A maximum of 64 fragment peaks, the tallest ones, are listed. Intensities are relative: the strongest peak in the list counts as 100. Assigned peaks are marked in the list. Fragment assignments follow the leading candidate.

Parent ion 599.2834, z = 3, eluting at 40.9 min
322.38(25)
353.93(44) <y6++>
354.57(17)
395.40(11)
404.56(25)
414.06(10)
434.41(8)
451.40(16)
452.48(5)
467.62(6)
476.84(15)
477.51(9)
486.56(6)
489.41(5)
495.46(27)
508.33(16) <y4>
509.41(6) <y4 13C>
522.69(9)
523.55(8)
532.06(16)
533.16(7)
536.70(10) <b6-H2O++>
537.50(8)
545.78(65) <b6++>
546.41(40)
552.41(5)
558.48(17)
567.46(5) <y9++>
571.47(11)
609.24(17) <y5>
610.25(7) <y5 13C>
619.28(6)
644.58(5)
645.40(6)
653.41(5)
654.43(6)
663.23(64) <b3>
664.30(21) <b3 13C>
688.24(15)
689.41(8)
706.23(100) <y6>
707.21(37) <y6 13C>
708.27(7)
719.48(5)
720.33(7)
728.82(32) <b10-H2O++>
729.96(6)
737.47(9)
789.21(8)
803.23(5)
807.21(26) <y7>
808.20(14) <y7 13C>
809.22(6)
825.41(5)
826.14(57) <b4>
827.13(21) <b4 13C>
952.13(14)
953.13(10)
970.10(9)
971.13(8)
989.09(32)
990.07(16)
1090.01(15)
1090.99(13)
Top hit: (itraq8)-ENDYYTPTGEFR
Confidence in the match: confident, 99%
Other contenders: none found
Modifications: an iTRAQ 8-plex tag on the N-terminus | Elemental formula: C73[13C]7H114N19[15N]O27 | Theoretical neutral mass: 1794.8367 Da | Error: -4.7 ppm | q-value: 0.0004 | From protein: Dolichyl-diphosphooligosaccharide--protein glycosyltransferase subunit STT3A (Stt3a, A0A8I6AND0) | Protein positions: 662-673 | Observed mass: 1794.828 Da | Residues whose order the peaks leave open: E1-D3, G9-R12

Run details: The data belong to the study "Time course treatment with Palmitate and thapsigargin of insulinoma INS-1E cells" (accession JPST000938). The analysed material came from Rattus rattus. Conditions of this sample: material: INS-1E insulinoma cells; strain: INS-1E. The protease used was trypsin. Which instrument and fragmentation? LTQ Orbitrap Velos and CID. Low-resolution MS/MS; allow 0.5 m/z on fragment masses.